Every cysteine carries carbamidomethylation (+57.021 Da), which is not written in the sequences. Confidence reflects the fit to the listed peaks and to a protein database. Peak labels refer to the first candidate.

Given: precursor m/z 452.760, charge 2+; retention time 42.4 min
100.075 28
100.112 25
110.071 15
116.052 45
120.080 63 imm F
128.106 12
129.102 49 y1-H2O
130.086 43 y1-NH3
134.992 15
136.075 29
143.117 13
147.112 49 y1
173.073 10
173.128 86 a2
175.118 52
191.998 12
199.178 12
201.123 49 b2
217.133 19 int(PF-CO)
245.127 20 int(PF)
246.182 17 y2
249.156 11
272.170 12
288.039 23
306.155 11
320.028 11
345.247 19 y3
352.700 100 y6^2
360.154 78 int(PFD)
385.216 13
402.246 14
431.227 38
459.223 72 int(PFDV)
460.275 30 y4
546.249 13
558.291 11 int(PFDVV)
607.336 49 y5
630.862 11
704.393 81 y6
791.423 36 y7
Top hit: ISPFDVVK
How sure: 99%
Formula: C43H69N9O12; Calculated mass: 903.5066 Da; Bond coverage: 7 of 7; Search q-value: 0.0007; Observed mass: 903.505 Da; Stretches of unproven order: none

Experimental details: Peptides were generated by digestion with trypsin. Instrument | Q Exactive HF-X.